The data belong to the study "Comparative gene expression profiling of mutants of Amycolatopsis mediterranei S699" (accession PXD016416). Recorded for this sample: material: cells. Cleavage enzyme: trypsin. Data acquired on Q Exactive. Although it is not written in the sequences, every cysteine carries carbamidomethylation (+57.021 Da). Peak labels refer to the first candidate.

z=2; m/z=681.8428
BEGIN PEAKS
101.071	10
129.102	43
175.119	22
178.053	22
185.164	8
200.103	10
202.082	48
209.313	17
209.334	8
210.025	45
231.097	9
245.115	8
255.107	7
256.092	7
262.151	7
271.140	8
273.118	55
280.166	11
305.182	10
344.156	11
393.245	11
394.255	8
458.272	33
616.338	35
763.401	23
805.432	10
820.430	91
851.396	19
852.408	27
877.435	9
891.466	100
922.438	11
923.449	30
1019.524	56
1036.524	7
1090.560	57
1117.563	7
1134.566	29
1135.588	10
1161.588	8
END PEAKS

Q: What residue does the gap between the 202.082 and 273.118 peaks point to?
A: The spacing of 71.036 matches alanine (A), whose residue mass is 71.037.

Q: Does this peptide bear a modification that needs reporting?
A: No modification to report.

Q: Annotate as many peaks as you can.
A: {"175.119": "y1 +R", "262.151": "y2 +S", "458.272": "y4 +PV", "616.338": "y6 +GT", "763.401": "y7 +F", "820.430": "y8 +G", "891.466": "y9 +A", "1019.524": "y10 +Q", "1090.560": "y11 +A", "1161.588": "y12 +A", "202.082": "b2 +NS", "273.118": "b3 +A", "344.156": "b4 +A", "255.107": "b3-H2O", "256.092": "b3-NH3", "200.103": "internal AQ", "271.140": "internal AAQ", "101.071": "immonium Q"}

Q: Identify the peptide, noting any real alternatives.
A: NSAAQAGFGTPVSR (prob. 0.99)

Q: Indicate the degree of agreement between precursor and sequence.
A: theoretical_mz=681.8417; error=+1.7 ppm.